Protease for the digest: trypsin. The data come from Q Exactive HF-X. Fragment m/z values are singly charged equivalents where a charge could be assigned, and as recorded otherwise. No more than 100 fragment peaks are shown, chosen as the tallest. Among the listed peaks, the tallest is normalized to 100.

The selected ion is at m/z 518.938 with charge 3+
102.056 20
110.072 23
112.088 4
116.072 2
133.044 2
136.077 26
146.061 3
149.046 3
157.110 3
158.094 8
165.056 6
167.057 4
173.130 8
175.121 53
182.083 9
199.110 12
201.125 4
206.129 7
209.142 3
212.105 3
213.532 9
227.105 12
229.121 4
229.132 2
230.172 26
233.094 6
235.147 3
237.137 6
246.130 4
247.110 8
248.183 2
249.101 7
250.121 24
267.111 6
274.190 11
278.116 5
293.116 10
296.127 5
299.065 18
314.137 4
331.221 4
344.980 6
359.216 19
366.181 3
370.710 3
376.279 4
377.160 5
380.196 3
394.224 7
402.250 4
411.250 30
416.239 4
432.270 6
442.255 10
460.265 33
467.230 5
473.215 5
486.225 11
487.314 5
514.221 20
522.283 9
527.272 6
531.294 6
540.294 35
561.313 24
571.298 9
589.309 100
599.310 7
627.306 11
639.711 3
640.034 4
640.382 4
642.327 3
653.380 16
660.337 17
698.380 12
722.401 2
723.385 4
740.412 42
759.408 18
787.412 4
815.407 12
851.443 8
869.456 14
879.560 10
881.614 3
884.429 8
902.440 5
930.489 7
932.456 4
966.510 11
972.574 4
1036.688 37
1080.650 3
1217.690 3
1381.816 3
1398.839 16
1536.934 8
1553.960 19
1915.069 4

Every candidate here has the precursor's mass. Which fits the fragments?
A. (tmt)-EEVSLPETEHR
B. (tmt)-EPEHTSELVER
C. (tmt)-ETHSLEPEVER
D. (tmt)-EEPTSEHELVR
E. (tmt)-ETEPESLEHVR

Final answer: E, (tmt)-ETEPESLEHVR. Looking at matched b and y ions, we get 2 for A, 2 for B, 3 for C, 6 for D and 15 for E.

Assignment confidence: almost certain, 99%
Matched peaks:
ion	m/z
b3	589.309
y1	175.121
y6	740.412
y4	540.294
b2	460.265
y3	411.250
cleaved tag	230.172
a3	561.313
immonium H	110.072
immonium E	102.056
b1	359.216
y5	653.380
y7	869.456
b5	815.407
internal-EP-CO	199.110
internal-EP	227.105
y8	966.510
y2	274.190
b2-H2O	442.255
y4-H2O	522.283
b3-H2O	571.298
y7-H2O	851.443
b6-H2O	884.429
y1-NH3	158.094
internal-SL-CO	173.130
y3-NH3	394.224
internal-EH-H2O	249.101
y3^2	206.129
internal-EH	267.111
internal-HV	237.137
a2	432.270
b6	902.440
internal-PES-H2O	296.127
internal-SLEH	467.230
y6-NH3	723.385
internal-PES	314.137
a1	331.221
internal-SL	201.125
immonium R-NH3	112.088
a5	787.412
y6^2	370.710
internal-HV-CO	209.142
internal-EHV	366.181
internal-LEH	380.196
y1-H2O	157.110
y6-H2O	722.401